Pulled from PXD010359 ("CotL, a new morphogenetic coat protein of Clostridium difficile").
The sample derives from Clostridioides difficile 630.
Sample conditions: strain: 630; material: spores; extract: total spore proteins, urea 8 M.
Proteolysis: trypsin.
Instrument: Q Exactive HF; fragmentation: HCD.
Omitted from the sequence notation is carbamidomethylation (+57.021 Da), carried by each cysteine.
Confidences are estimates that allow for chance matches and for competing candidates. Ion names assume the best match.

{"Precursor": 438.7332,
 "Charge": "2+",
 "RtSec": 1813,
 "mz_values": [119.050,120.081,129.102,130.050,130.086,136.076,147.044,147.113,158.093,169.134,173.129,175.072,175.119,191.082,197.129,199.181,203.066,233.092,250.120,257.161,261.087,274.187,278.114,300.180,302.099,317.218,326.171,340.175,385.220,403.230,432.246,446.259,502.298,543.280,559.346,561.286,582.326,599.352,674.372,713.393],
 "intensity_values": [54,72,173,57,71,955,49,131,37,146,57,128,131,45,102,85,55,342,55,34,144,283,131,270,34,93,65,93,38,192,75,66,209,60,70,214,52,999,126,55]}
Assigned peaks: y1 +R 175.119; y2 +V 274.187; y3 +E 403.230; y4 +V 502.298; y5 +P 599.352; y5^2 300.180; y6 +N 713.393; b2 +YN 278.114; y1-NH3 158.093; y2-NH3 257.161; y3-H2O 385.220; y5-NH3 582.326; b2-NH3 261.087; a2 250.120; int(PV-CO) 169.134; int(PV) 197.129; int(PVE) 326.171; Y immonium 136.076
Rank 1: YNPVEVR (prob. 99%)
Modified residues: none; Molecular formula: C39H61N11O12; Monoisotopic mass: 875.4501 Da; Matched intensity: 64%; Bond coverage: 6 of 6; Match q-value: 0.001; Organism: Clostridioides difficile; Observed mass: 875.452 Da; Residues the ladder does not order: none